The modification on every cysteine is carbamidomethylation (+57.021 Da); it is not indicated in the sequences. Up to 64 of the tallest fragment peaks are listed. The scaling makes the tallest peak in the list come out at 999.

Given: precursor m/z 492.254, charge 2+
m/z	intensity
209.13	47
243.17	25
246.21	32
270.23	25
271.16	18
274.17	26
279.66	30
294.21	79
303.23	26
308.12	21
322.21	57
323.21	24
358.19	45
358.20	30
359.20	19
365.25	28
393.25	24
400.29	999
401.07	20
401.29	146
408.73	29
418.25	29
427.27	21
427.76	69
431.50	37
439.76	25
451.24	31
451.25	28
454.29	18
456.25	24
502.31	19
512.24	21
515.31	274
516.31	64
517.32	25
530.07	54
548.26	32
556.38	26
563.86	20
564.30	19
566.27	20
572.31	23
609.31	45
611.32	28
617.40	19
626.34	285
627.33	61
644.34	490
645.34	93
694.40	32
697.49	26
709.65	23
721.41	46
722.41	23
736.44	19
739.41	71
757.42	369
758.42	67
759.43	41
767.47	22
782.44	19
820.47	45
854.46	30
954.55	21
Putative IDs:
1. EPLEDPGVK	high, 99%
Calculated monoisotopic mass: 982.4971 Da
Matched intensity: 67%
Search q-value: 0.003
Protein's organism: Homo sapiens
Observed mass: 982.493 Da
Termini: one end was not made by the enzyme
Peak assignments: 246.21 -> y2 | 303.23 -> y3 | 400.29 -> y4 | 515.31 -> y5 | 644.34 -> y6 | 757.42 -> y7 | 854.46 -> y8 | 427.76 -> y8²⁺ | 626.34 -> y6-H2O | 739.41 -> y7-H2O | 209.13 -> b2-H2O | 322.21 -> b3-H2O | 451.24 -> b4-H2O | 566.27 -> b5-H2O | 516.31 -> y5 13C | 645.34 -> y6 13C | 758.42 -> y7 13C

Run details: This sample is of Homo sapiens origin. The sample: material: neural retina; clinical group: healthy (no visual impairment). Digestion protease: chymotrypsin. Instrument | timsTOF Pro 2. Fragment tolerance: 0.5 m/z.